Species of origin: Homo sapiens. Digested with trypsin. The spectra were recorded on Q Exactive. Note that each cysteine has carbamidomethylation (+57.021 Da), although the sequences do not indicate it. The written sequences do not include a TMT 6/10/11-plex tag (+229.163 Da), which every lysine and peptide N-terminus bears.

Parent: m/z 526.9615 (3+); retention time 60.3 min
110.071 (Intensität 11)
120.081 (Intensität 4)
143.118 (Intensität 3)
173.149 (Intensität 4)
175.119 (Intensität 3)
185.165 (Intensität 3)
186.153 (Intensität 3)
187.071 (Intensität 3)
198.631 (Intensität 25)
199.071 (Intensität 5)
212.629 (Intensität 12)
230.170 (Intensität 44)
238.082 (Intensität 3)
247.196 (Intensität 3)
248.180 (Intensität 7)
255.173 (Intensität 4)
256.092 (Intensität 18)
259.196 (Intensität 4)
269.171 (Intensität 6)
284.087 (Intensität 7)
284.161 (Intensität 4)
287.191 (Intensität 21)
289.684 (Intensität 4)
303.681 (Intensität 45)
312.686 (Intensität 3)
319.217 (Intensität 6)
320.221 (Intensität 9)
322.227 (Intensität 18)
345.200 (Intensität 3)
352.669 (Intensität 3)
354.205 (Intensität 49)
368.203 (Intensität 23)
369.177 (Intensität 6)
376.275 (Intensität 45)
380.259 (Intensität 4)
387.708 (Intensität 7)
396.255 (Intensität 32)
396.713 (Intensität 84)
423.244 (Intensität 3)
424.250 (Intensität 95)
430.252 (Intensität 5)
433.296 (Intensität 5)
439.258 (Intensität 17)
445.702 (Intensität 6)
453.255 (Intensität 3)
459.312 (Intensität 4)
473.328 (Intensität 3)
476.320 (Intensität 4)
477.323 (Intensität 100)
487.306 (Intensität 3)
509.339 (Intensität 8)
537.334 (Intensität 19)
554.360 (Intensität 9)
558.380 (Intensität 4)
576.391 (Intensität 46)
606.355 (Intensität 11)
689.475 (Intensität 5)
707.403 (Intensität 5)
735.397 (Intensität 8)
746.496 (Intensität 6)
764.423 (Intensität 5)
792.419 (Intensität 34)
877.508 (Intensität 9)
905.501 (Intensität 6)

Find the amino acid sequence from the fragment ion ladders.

The precursor sits at m/z 526.9615 with charge 3+, so the neutral mass is 1577.863 Da.

With water plus a proton (19.018) as the starting point, the y ladder from the C-terminus reads:
y1 376.275: +357.257 = K(+229.16)
y2 477.323: +101.048 = T
y3 576.391: +99.068 = V
y4 689.475: +113.084 = L/I
y5 746.496: +57.021 = G
Step from the last y ion to MH+: 832.37 = a gap, left open

b series, N-terminal end first, starting from the mass of a proton (1.007):
b1 287.191: +286.184 = G with the terminal +229.16
b2 424.250: +137.059 = H
b3 537.334: +113.084 = L/I

Joining the ladders at b 537.334 and y 746.496: 296.05 = a gap, left open

These singly charged ions give only part of the sequence: GHL[296.05 Da]GLVTK. Each L may be isoleucine.

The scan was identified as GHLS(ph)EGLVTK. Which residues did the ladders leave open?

S(ph)E weighs 296.041, for the gap of 296.05.
Peptide mass: 1577.858 Da (calculated).

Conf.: near certain, 99%
What each peak is: 110.071 (imm(H)), 187.071 (internal EG), 212.629 (b2 2+), 230.170 (intact tag), 259.196 (a1), 269.171 (b3 2+), 287.191 (b1), 303.681 (b4-H3PO4 2+), 352.669 (b4 2+), 368.203 (b5-H3PO4 2+), 376.275 (y1), 396.255 (a2), 396.713 (b6-H3PO4 2+), 424.250 (b2), 445.702 (b6 2+), 453.255 (b7-H3PO4 2+), 459.312 (y2-H2O), 477.323 (y2), 509.339 (a3), 537.334 (b3), 558.380 (y3-H2O), 576.391 (y3), 606.355 (b4-H3PO4), 689.475 (y4), 735.397 (b5-H3PO4), 746.496 (y5), 792.419 (b6-H3PO4), 905.501 (b7-H3PO4)